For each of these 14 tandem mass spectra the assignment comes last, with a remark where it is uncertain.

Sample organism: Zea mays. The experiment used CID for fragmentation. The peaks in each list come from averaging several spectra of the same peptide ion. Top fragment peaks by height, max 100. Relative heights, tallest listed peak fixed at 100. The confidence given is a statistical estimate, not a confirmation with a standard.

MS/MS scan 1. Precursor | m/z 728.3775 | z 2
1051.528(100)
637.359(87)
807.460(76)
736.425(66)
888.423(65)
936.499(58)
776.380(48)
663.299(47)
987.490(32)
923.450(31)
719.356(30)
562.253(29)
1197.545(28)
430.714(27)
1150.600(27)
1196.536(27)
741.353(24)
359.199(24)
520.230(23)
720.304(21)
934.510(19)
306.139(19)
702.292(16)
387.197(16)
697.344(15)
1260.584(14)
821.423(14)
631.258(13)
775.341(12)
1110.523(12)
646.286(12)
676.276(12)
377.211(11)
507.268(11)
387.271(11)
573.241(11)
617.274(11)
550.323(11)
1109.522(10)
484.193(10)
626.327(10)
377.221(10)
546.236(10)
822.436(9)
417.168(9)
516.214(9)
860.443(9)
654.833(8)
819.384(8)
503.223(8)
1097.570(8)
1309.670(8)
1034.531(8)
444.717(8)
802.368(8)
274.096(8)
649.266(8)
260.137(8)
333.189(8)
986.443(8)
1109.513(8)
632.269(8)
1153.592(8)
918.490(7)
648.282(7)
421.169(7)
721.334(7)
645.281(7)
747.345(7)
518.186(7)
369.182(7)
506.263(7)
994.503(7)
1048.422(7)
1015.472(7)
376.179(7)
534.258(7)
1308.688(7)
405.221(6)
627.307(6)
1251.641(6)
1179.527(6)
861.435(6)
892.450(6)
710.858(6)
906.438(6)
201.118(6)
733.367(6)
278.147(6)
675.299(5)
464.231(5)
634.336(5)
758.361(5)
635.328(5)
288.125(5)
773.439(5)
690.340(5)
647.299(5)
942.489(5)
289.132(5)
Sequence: FGTVDEAVSYLVR, probability 0.99
Explained peaks: 387.271 -> y3; 550.323 -> y4; 637.359 -> y5; 736.425 -> y6; 807.460 -> y7; 936.499 -> y8; 1051.528 -> y9; 1150.600 -> y10; 1251.641 -> y11; 626.327 -> y11^2+; 1308.688 -> y12; 654.833 -> y12^2+; 306.139 -> b3; 405.221 -> b4; 520.230 -> b5; 649.266 -> b6; 720.304 -> b7; 819.384 -> b8; 918.490 -> y8-H2O; 1034.531 -> y9-NH3; 288.125 -> b3-H2O; 387.197 -> b4-H2O; 631.258 -> b6-H2O; 702.292 -> b7-H2O; 888.423 -> b9-H2O; 278.147 -> a3; 377.211 -> a4; 719.356 -> p-H2O^2+; 201.118 -> int TV; 632.269 -> b6-H2O iso1

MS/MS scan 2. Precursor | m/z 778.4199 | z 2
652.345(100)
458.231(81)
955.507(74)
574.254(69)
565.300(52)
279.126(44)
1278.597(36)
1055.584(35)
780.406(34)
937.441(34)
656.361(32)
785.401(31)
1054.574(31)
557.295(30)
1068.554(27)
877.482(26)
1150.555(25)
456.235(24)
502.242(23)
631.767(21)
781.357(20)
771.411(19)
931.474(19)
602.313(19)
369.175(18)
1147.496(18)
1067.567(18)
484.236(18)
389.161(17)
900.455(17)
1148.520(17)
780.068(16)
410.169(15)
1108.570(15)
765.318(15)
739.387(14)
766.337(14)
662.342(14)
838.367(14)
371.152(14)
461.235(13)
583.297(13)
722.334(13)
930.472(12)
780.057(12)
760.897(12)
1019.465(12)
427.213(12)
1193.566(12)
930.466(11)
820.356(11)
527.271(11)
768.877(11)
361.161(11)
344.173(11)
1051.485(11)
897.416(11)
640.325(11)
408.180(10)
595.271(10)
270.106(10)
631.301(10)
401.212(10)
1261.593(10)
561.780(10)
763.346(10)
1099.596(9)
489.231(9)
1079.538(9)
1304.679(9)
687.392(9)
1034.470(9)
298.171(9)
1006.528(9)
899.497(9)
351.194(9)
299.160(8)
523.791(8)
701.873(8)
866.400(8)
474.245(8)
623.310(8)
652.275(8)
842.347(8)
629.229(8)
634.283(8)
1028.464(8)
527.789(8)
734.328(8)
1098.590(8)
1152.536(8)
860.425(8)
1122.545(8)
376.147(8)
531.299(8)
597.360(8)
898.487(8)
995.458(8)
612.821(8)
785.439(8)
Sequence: ETTGIVGLEVVPN[+0.9840]AR, probability 0.99
Explained peaks: 458.231 -> y4; 557.295 -> y5; 656.361 -> y6; 785.401 -> y7; 898.487 -> y8; 955.507 -> y9; 1054.574 -> y10; 527.789 -> y10^2+; 389.161 -> b4; 502.242 -> b5; 771.411 -> b8; 900.455 -> b9; 1098.590 -> b11; 371.152 -> b4-H2O; 484.236 -> b5-H2O; 583.297 -> b6-H2O; 640.325 -> b7-H2O; 361.161 -> a4; 474.245 -> a5; 899.497 -> y8 iso1; 1055.584 -> y10 iso1; 1099.596 -> b11 iso1

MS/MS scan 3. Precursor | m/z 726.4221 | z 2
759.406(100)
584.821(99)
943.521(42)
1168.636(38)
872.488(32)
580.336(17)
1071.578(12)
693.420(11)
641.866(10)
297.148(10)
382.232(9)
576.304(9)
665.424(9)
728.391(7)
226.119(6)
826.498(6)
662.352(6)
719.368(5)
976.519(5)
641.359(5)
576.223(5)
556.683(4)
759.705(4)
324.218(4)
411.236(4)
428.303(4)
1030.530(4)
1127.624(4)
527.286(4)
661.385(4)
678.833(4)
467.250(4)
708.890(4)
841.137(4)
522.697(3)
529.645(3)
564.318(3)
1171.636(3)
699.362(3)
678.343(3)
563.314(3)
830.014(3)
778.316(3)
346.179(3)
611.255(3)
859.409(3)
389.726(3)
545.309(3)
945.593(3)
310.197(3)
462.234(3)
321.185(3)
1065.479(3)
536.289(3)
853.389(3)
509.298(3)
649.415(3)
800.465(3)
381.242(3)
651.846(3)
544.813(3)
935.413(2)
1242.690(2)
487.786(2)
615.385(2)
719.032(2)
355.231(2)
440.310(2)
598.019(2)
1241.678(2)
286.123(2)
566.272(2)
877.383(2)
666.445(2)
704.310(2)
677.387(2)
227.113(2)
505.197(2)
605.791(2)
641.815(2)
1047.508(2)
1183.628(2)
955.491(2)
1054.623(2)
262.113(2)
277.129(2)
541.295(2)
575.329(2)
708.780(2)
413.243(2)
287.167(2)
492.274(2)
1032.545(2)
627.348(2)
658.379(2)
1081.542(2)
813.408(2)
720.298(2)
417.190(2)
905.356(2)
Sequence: GLLPQALPSWLTR, probability 0.99
Explained peaks: 575.329 -> y4; 662.352 -> y5; 759.406 -> y6; 872.488 -> y7; 943.521 -> y8; 1071.578 -> y9; 536.289 -> y9^2+; 1168.636 -> y10; 584.821 -> y10^2+; 641.359 -> y11^2+; 381.242 -> b4; 509.298 -> b5; 580.336 -> b6; 693.420 -> b7; 527.286 -> y9-H2O^2+; 576.304 -> y10-NH3^2+; 492.274 -> b5-NH3; 563.314 -> b6-NH3; 665.424 -> a7; 226.119 -> int PQ; 297.148 -> int PQA; 324.218 -> int LLP

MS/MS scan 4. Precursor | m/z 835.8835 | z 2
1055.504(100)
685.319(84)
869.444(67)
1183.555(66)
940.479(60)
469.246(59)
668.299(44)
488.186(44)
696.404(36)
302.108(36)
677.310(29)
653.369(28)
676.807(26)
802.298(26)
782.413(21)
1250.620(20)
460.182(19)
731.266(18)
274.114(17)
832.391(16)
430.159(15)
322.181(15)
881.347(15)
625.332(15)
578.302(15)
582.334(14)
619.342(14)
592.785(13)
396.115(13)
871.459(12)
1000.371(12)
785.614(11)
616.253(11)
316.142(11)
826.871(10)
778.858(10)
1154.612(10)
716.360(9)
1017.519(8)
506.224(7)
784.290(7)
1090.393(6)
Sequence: DWWQDASEALFFR, probability 0.99
Explained peaks: 322.181 -> y2; 469.246 -> y3; 582.334 -> y4; 653.369 -> y5; 782.413 -> y6; 869.444 -> y7; 940.479 -> y8; 1055.504 -> y9; 1183.555 -> y10; 685.319 -> y11^2+; 302.108 -> b2; 488.186 -> b3; 616.253 -> b4; 731.266 -> b5; 802.298 -> b6; 676.807 -> y11-NH3^2+; 784.290 -> b6-H2O; 1000.371 -> b8-H2O; 274.114 -> a2; 460.182 -> a3; 826.871 -> p-H2O^2+; 677.310 -> y11-NH3^2+ iso1

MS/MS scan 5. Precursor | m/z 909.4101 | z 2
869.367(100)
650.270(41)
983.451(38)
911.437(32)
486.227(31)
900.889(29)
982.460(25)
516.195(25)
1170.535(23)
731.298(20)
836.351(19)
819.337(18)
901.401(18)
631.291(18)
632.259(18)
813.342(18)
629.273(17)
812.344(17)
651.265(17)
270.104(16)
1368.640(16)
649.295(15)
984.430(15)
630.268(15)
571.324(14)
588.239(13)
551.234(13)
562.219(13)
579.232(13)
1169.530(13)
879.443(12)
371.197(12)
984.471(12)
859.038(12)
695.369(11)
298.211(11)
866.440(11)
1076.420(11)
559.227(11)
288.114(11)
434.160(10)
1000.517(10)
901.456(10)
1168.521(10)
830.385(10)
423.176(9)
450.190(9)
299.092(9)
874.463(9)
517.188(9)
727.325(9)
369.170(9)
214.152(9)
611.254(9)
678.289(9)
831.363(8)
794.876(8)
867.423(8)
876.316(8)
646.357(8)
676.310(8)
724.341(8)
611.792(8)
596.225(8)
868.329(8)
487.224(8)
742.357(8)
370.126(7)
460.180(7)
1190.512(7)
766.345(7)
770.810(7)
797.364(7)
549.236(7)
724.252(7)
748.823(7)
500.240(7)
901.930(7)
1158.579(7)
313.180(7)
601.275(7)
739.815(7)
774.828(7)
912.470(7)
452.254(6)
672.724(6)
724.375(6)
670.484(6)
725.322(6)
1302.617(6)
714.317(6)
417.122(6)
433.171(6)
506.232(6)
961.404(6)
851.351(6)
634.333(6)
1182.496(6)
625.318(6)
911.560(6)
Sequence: ESAYQAWLGYYN[+0.9840]SHK, probability 0.99
Explained peaks: 371.197 -> y3; 486.227 -> y4; 649.295 -> y5; 812.344 -> y6; 869.367 -> y7; 982.460 -> y8; 1168.521 -> y9; 288.114 -> b3; 579.232 -> b5; 650.270 -> b6; 836.351 -> b7; 1169.530 -> b10; 631.291 -> y5-H2O; 851.351 -> y7-H2O; 611.792 -> y10-NH3^2+; 270.104 -> b3-H2O; 433.171 -> b4-H2O; 562.219 -> b5-NH3; 632.259 -> b6-H2O; 819.337 -> b7-NH3; 551.234 -> a5; 900.889 -> p-NH3^2+; 450.190 -> int SAYQ; 549.236 -> int YQAW; 487.224 -> y4 iso1; 651.265 -> b6 iso1; 813.342 -> y6 iso1; 901.401 -> p-NH3^2+ iso1

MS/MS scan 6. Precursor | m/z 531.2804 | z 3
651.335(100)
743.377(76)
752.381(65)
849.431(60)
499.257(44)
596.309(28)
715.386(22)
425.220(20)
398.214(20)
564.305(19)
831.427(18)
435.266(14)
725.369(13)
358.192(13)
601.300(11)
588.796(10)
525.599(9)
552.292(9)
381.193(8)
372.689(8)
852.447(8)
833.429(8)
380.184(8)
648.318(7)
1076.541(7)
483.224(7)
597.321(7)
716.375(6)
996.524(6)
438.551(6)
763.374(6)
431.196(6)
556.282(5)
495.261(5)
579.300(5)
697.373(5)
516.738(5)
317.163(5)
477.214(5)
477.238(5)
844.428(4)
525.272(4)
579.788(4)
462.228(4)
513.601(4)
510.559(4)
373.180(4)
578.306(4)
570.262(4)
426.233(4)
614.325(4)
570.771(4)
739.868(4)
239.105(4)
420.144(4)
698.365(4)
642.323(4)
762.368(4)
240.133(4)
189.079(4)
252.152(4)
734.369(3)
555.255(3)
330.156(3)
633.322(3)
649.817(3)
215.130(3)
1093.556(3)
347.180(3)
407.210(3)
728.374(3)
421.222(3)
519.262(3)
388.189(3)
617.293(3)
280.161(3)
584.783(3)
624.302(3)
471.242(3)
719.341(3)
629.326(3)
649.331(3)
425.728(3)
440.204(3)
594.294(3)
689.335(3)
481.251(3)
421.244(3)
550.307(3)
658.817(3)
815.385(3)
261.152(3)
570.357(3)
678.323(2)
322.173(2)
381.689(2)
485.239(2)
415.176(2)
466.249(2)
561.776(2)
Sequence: FLHTPFPTSELFR, probability 0.99
Explained peaks: 435.266 -> y3; 564.305 -> y4; 651.335 -> y5; 752.381 -> y6; 849.431 -> y7; 425.220 -> y7^2+; 1093.556 -> y9; 261.152 -> b2; 398.214 -> b3; 499.257 -> b4; 596.309 -> b5; 743.377 -> b6; 471.242 -> b8^2+; 633.322 -> y5-H2O; 317.163 -> y5-H2O^2+; 734.369 -> y6-H2O; 831.427 -> y7-H2O; 1076.541 -> y9-NH3; 588.796 -> y10-H2O^2+; 481.251 -> b4-H2O; 578.306 -> b5-H2O; 725.369 -> b6-H2O; 462.228 -> b8-H2O^2+; 570.262 -> b10-H2O^2+; 715.386 -> a6; 525.272 -> p-H2O^3+; 525.599 -> p-NH3^3+; 330.156 -> int SEL; 415.176 -> int PTSE; 483.224 -> int HTPF; 425.728 -> y7^2+ iso1; 570.771 -> b10-H2O^2+ iso1; 597.321 -> b5 iso1

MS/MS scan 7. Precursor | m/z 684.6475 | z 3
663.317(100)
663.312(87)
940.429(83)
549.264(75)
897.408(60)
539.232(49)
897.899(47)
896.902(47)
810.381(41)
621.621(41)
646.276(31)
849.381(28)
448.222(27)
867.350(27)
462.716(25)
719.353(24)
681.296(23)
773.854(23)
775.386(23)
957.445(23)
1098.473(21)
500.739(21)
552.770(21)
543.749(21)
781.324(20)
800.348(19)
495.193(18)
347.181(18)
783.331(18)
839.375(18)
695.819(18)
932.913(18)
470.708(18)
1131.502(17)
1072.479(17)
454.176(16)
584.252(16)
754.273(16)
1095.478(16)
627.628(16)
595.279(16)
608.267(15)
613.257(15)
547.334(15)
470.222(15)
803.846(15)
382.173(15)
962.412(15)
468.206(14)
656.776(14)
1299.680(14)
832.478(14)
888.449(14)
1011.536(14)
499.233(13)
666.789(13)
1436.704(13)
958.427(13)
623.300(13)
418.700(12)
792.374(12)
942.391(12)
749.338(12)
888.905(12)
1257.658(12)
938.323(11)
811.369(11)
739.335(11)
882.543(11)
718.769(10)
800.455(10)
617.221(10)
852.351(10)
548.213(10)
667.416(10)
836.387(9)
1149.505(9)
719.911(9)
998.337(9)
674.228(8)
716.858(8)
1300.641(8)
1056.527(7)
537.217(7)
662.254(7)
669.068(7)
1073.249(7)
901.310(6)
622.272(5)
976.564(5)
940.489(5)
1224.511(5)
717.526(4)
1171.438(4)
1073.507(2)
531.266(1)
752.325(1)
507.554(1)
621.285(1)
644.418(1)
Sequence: GDSPMEHILDFFNTWSR, probability 0.99
Explained peaks: 448.222 -> y3; 549.264 -> y4; 663.317 -> y5; 810.381 -> y6; 957.445 -> y7; 1072.479 -> y8; 896.902 -> y14^2+; 940.429 -> y15^2+; 617.221 -> b6; 754.273 -> b7; 867.350 -> b8; 1095.478 -> b10; 752.325 -> b13^2+; 531.266 -> y4-H2O; 646.276 -> y5-NH3; 792.374 -> y6-H2O; 470.222 -> y7-H2O^2+; 470.708 -> y7-NH3^2+; 773.854 -> y12-H2O^2+; 839.375 -> y13-H2O^2+; 962.412 -> b9-H2O; 539.232 -> b10-H2O^2+; 1224.511 -> b11-H2O; 495.193 -> int PMEH; 897.408 -> y14^2+ iso1; 897.899 -> y14^2+ iso2

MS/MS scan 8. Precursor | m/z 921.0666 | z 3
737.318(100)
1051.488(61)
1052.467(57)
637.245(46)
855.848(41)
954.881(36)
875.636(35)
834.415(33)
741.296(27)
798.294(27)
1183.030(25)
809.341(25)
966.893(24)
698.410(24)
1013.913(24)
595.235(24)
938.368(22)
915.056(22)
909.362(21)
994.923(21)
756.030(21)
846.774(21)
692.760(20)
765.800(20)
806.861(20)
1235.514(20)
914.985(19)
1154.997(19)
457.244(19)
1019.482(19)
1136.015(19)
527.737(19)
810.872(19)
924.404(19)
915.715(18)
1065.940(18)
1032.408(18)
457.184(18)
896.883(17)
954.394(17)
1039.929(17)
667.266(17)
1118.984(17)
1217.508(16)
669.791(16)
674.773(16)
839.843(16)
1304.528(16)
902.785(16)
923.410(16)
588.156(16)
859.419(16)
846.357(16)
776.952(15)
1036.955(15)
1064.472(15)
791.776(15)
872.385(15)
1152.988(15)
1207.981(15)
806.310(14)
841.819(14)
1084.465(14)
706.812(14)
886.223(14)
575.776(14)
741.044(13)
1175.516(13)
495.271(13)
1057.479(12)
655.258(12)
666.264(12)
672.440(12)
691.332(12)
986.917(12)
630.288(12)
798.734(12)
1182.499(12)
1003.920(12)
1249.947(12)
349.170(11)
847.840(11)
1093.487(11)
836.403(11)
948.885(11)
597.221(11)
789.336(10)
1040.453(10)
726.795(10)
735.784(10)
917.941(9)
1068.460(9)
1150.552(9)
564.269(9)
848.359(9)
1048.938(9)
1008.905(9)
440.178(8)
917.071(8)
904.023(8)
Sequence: EPTESETDDHINENVQSVAADMSSR, probability 0.90
Explained peaks: 349.170 -> y3; 595.235 -> y5; 666.264 -> y6; 737.318 -> y7; 836.403 -> y8; 923.410 -> y9; 1051.488 -> y10; 1150.552 -> y11; 575.776 -> y11^2+; 810.872 -> y15^2+; 1152.988 -> y21^2+; 1217.508 -> y22^2+; 457.184 -> b4; 806.310 -> b14^2+; 855.848 -> b15^2+; 655.258 -> b6-H2O; 954.394 -> b17-H2O^2+; 954.881 -> b17-NH3^2+; 1003.920 -> b18-H2O^2+; 1039.929 -> b19-NH3^2+; 915.056 -> p-H2O^3+; 924.404 -> y9 iso1

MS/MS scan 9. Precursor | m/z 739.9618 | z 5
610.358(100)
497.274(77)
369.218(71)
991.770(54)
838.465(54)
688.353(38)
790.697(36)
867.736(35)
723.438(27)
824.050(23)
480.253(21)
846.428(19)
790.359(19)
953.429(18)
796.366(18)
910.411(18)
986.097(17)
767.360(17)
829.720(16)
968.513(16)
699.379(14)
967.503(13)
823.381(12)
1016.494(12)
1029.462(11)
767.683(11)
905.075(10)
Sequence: EVFEGHLGGRPNQIGDAAGHEGASVNEEDLIQPPR, probability 0.90
Explained peaks: 369.218 -> y3; 497.274 -> y4; 610.358 -> y5; 723.438 -> y6; 838.465 -> y7; 967.503 -> y8; 767.360 -> b23^3+; 796.366 -> b24^3+; 910.411 -> b27^3+; 991.770 -> b29^3+; 1029.462 -> b30^3+; 480.253 -> y4-NH3; 767.683 -> b23^3+ iso1; 968.513 -> y8 iso1

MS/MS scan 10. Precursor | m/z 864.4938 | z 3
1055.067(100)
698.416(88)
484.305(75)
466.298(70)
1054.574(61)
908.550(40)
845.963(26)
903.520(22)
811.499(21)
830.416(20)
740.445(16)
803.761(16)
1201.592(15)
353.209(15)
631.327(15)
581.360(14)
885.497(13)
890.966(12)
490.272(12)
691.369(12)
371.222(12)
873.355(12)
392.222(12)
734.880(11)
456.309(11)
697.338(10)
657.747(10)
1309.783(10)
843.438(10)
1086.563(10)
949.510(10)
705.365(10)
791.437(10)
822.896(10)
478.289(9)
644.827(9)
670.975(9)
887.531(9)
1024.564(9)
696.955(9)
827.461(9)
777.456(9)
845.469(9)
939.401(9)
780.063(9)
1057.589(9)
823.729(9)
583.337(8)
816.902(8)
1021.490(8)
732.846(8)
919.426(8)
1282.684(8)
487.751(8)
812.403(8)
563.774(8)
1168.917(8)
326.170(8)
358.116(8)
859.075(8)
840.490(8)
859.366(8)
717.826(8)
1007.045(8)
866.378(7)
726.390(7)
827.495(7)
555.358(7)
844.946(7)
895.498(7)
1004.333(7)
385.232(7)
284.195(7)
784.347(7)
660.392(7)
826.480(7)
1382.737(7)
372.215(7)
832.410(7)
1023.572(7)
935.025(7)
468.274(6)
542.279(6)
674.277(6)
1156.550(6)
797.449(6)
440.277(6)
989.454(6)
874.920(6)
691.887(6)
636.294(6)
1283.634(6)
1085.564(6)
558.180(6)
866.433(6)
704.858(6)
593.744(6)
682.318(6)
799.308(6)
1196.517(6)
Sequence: GIVTLPPPQPPIVC[+57.0215]VDPLPPPLFK, probability 0.90
Explained peaks: 698.416 -> y6; 811.499 -> y7; 908.550 -> y8; 1023.572 -> y9; 1282.684 -> y11; 691.369 -> y12^2+; 844.946 -> y15^2+; 1054.574 -> y19^2+; 845.469 -> y23^3+; 371.222 -> b4; 484.305 -> b5; 581.360 -> b6; 903.520 -> b9; 1309.783 -> b13; 353.209 -> b4-H2O; 466.298 -> b5-H2O; 660.392 -> b7-H2O; 885.497 -> b9-H2O; 456.309 -> a5; 326.170 -> int DPL; 1055.067 -> y19^2+ iso1

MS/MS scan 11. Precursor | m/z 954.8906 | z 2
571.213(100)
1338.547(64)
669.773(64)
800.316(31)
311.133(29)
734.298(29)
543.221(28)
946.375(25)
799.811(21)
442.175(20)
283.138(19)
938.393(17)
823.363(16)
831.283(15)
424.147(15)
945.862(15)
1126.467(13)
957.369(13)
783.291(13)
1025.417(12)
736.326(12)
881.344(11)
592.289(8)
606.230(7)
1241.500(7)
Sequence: FYMEPDTSDSGSMASGAR, probability 0.99
Explained peaks: 592.289 -> y6; 736.326 -> y8; 823.363 -> y9; 938.393 -> y10; 1025.417 -> y11; 1126.467 -> y12; 1241.500 -> y13; 1338.547 -> y14; 669.773 -> y14^2+; 734.298 -> y15^2+; 799.811 -> y16^2+; 881.344 -> y17^2+; 311.133 -> b2; 442.175 -> b3; 571.213 -> b4; 783.291 -> b6; 283.138 -> a2; 543.221 -> a4; 945.862 -> p-H2O^2+; 946.375 -> p-NH3^2+; 424.147 -> int YME; 800.316 -> y16^2+ iso1

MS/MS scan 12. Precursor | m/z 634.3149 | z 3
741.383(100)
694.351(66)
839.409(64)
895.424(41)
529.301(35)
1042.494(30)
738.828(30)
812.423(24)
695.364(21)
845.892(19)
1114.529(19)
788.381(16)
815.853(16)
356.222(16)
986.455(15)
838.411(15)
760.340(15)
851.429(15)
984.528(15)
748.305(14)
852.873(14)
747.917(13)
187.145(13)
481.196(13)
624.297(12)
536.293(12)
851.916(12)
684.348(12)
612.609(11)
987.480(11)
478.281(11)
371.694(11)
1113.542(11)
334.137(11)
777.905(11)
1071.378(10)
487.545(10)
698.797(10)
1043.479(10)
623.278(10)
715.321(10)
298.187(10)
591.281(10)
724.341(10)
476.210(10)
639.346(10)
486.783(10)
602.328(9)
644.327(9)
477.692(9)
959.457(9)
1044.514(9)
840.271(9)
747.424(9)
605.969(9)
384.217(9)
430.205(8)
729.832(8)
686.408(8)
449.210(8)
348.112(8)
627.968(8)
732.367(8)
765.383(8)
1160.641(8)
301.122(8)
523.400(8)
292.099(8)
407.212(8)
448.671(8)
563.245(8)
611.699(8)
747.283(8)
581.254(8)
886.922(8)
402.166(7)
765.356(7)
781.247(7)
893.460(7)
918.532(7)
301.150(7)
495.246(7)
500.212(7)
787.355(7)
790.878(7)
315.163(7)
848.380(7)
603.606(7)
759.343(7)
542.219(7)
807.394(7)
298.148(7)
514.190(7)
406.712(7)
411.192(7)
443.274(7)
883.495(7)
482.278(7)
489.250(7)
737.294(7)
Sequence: GAAALADAFAFGGSPDAVHR, probability 0.90
Explained peaks: 482.278 -> y4; 694.351 -> y6; 838.411 -> y8; 895.424 -> y9; 1042.494 -> y10; 1113.542 -> y11; 759.343 -> y15^2+; 851.429 -> y17^2+; 886.922 -> y18^2+; 384.217 -> b5; 788.381 -> b9; 411.192 -> y8-NH3^2+; 715.321 -> y14-NH3^2+; 807.394 -> y16-NH3^2+; 356.222 -> a5; 695.364 -> y6 iso1

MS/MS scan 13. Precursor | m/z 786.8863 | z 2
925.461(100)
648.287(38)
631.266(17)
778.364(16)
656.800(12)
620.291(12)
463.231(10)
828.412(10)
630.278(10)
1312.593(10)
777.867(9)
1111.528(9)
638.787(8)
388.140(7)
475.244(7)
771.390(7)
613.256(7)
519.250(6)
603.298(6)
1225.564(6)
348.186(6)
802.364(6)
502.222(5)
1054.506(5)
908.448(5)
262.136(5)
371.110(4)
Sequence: FISNGEPGPAQNVDK, probability 0.99
Explained peaks: 262.136 -> y2; 475.244 -> y4; 603.298 -> y5; 771.390 -> y7; 828.412 -> y8; 925.461 -> y9; 463.231 -> y9^2+; 1054.506 -> y10; 1111.528 -> y11; 1225.564 -> y12; 1312.593 -> y13; 656.800 -> y13^2+; 348.186 -> b3; 519.250 -> b5; 648.287 -> b6; 802.364 -> b8; 502.222 -> b5-NH3; 630.278 -> b6-H2O; 631.266 -> b6-NH3; 620.291 -> a6; 777.867 -> p-H2O^2+; 778.364 -> p-NH3^2+; 388.140 -> int SNGE

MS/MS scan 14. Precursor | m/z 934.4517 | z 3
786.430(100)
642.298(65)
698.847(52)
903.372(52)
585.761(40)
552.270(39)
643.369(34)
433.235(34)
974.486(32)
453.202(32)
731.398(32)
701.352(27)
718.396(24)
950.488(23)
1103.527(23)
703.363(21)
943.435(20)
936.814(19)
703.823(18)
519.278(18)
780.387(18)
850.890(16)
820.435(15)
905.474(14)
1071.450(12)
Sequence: ELGMDEDLPAVLLMGGGEGMGPIEATAK, probability 0.60
Explained peaks: 519.278 -> y5; 786.430 -> y8; 974.486 -> y10; 1103.527 -> y11; 552.270 -> y11^2+; 903.372 -> b8; 1071.450 -> b10